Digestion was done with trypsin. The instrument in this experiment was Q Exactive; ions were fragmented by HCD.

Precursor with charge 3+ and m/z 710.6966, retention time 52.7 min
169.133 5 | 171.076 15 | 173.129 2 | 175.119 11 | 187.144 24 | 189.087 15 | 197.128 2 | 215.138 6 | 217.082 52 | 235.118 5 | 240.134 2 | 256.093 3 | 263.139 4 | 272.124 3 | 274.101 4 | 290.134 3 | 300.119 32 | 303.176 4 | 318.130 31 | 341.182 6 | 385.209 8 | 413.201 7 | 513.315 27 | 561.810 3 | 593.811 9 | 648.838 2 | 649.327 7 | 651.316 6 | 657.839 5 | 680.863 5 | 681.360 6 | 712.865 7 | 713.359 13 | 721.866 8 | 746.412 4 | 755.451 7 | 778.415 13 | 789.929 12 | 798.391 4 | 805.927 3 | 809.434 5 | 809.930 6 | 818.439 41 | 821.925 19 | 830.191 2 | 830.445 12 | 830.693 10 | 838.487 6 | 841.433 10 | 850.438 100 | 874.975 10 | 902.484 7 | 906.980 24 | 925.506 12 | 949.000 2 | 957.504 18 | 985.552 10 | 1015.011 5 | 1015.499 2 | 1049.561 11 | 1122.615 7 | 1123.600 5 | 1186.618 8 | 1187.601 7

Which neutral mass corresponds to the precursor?
Subtract 1.00728 from the m/z and multiply the result by 3: 2129.068 Da.

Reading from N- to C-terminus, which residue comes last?
R (arginine).

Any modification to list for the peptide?
Reportable modification: yes; oxidation on M12 and a diglycine remnant of ubiquitin on K13.

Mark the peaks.
175.119: y1 +R
303.176: y2 +Q
513.315: y4 +PL
755.451: y5 +K[GG]
902.484: y6 +M[Oxidation]
1049.561: y7 +F
1186.618: y8 +H
593.811: y8++
657.839: y9++ +Q
721.866: y10++ +Q
778.415: y11++ +I
821.925: y12++ +S
850.438: y13++ +G
906.980: y14++ +L
957.504: y15++ +T
1015.011: y16++ +D
217.082: b2 +TD
318.130: b3 +T
838.487: y6-CH4SO
985.552: y7-CH4SO
1122.615: y8-CH4SO
561.810: y8-CH4SO++
649.327: y9-NH3++
713.359: y10-NH3++
746.412: y11-CH4SO++
789.929: y12-CH4SO++
818.439: y13-CH4SO++
841.433: y13-H2O++
874.975: y14-CH4SO++
925.506: y15-CH4SO++
949.000: y15-NH3++
300.119: b3-H2O
413.201: b4-H2O
798.391: b8-H2O
189.087: a2
290.134: a3
187.144: TL-CO internal
197.128: TL-H2O internal
215.138: TL internal

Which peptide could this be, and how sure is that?
TDTLGSIQQHFM[Oxidation]K[GG]PLQR (secure, 99%)

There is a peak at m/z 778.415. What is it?
m/z 778.415 corresponds to y11++, i.e. the last 11 residues (IQQHFMKPLQR), charge 2+.

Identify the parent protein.
Proto-oncogene vav (Vav1, P27870), residues 210 to 226.

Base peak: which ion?
The peak at m/z 850.438 is assigned to y13++, which represents the last 13 residues (GSIQQHFMKPLQR), charge 2+.